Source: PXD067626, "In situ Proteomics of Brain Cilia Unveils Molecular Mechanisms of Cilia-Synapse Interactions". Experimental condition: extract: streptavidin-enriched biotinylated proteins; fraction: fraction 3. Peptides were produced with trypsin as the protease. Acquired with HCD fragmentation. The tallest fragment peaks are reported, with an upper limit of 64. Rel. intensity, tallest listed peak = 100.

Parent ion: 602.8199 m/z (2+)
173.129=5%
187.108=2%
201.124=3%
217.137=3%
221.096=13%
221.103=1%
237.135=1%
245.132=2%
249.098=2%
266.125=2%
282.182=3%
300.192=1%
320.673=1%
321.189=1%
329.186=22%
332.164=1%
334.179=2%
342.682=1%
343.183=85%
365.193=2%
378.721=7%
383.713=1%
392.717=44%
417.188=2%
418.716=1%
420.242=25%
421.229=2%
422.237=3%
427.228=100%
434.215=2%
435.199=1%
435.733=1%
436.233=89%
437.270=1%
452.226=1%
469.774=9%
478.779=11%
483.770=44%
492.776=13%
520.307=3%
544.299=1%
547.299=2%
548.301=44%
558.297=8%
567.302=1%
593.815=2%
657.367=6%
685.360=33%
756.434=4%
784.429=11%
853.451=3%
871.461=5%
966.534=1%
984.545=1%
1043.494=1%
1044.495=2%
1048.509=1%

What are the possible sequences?
[TMTpro]-DQHVSIMA (prob. 99%)

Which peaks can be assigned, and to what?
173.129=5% int SI-CO
187.108=2% int VS
201.124=3% int SI
217.137=3% int IM-CO
221.096=13% y2
221.103=1% n/a
237.135=1% int HV
245.132=2% int IM
249.098=2% n/a
266.125=2% int QH
282.182=3% int VSI-H2O
300.192=1% int VSI
320.673=1% n/a
321.189=1% n/a
329.186=22% n/a
332.164=1% int SIM
334.179=2% y3
342.682=1% n/a
343.183=85% n/a
365.193=2% int QHV
378.721=7% n/a
383.713=1% b4-H2O²⁺
392.717=44% b4²⁺
417.188=2% n/a
418.716=1% n/a
420.242=25% b1
421.229=2% n/a
422.237=3% n/a
427.228=100% b5-H2O²⁺
434.215=2% n/a
435.199=1% n/a
435.733=1% n/a
436.233=89% b5²⁺
437.270=1% n/a
452.226=1% int QHVS
469.774=9% n/a
478.779=11% n/a
483.770=44% b6-H2O²⁺
492.776=13% b6²⁺
520.307=3% a2
544.299=1% n/a
547.299=2% n/a
548.301=44% b2
558.297=8% b7²⁺
567.302=1% n/a
593.815=2% precursor-H2O²⁺
657.367=6% a3
685.360=33% b3
756.434=4% a4
784.429=11% b4
853.451=3% b5-H2O
871.461=5% b5
966.534=1% b6-H2O
984.545=1% b6
1043.494=1% n/a
1044.495=2% n/a
1048.509=1% n/a

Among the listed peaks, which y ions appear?
y2 and y3.

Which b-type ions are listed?
b1, b2, b3, b4, b5, b6 and b7.

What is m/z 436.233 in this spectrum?
Identity of m/z 436.233: b5²⁺ - the first 5 residues (DQHVS), charge 2+.

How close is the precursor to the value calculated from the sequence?
Against the calculated m/z of 602.8194, the error is +0.8 ppm.